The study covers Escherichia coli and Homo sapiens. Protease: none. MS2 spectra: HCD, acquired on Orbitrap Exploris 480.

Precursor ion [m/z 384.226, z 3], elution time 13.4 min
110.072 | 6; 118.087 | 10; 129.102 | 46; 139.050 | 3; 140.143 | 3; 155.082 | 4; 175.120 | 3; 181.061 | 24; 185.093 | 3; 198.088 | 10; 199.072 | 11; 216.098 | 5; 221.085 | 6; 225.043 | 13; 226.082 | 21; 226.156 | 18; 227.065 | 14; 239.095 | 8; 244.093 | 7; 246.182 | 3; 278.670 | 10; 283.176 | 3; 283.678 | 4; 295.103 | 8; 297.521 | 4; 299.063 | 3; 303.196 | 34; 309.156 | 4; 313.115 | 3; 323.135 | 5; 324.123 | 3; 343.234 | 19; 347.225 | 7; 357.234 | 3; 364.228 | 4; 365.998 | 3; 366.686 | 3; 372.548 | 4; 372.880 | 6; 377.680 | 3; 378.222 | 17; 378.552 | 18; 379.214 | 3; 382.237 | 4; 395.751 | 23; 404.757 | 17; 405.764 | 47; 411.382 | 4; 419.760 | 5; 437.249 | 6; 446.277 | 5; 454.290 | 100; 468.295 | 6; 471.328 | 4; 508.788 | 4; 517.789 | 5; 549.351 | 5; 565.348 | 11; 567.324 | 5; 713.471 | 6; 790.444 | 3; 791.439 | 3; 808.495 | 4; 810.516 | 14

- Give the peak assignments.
  118.087: y1; 246.182: y2; 343.234: y3; 471.328: y4; 713.471: y6; 357.234: y6++; 810.516: y7; 405.764: y7++; 454.290: y8++; 303.196: y8+++; 244.093: b2; 226.082: b2-H2O; 227.065: b2-NH3; 323.135: b3-H2O; 324.123: b3-NH3; 216.098: a2; 378.222: parent-H2O+++; 378.552: parent-NH3+++; 226.156: internal-KP; 309.156: internal-PPN; 437.249: internal-PPNK; 468.295: internal-PNKK; 565.348: internal-PPNKK

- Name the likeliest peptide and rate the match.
  QDPPNKKPKV
How sure: firm, 99%